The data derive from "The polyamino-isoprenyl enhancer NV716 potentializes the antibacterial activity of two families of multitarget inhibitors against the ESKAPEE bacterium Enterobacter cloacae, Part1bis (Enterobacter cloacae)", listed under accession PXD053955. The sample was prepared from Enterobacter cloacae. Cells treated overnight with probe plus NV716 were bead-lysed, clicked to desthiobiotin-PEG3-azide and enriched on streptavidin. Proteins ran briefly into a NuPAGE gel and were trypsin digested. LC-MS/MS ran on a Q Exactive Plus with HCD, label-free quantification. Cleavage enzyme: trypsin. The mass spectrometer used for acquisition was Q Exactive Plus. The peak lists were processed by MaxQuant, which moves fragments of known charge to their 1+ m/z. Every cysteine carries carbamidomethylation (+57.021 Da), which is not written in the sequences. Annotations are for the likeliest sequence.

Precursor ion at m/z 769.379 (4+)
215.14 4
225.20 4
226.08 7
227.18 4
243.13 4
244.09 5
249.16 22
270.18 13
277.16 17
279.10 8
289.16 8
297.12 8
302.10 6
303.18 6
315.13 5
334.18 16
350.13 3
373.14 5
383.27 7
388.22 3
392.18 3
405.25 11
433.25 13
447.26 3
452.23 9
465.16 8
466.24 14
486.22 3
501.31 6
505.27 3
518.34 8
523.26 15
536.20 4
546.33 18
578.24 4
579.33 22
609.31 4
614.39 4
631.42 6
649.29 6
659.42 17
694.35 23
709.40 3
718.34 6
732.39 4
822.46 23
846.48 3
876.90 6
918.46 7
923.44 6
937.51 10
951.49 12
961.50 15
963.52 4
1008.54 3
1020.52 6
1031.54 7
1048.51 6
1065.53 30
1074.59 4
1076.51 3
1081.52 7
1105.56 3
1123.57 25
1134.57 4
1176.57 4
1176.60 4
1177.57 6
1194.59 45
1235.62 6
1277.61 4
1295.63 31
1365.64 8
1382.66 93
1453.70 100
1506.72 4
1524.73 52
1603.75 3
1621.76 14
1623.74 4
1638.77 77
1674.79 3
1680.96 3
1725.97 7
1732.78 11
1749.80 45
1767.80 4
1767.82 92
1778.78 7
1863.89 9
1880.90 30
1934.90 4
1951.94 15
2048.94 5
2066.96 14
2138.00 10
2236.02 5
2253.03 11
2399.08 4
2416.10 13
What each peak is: 303.18: y2; 466.24: y3; 579.33: y4; 694.35: y5; 951.49: y7; 1065.53: y8; 1295.63: y10; 1382.66: y11; 1453.70: y12; 1524.73: y13; 1638.77: y14; 1767.82: y15; 1951.94: y17; 2066.96: y18; 2138.00: y19; 2416.10: y21; 277.16: b2; 334.18: b3; 433.25: b4; 546.33: b5; 659.42: b6; 937.51: b8; 1008.54: b9; 1123.57: b10; 1048.51: y8-NH3; 1176.57: y9-H2O; 1277.61: y10-H2O; 718.34: y12-H2O++; 1506.72: y13-H2O; 1621.76: y14-NH3; 1749.80: y15-H2O; 2048.94: y18-H2O; 2399.08: y21-NH3; 1105.56: b10-H2O; 1176.60: b11-H2O; 2236.02: b21-NH3; 249.16: a2; 405.25: a4; 518.34: a5; 631.42: a6; 215.14: internal IE-CO; 226.08: internal EN-H2O; 227.18: internal LL; 243.13: internal IE; 244.09: internal EN; 270.18: internal LGV; 279.10: internal YD; 297.12: internal ENA-H2O; 302.10: internal DAD; 315.13: internal ENA; 350.13: internal YDA; 373.14: internal ENE; 383.27: internal LGVL; 392.18: internal LYD; 465.16: internal YDAD; 505.27: internal LLYD
Hits:
- YLGVLLYDADAIENAASTENEKDLYQR | very strong, 99%
Modifications: none
Molecular formula: C135H208N34O48
Bonds covered: 20 of 26
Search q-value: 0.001
Protein match: nitrate reductase (quinone) (narH, A0A427KG92)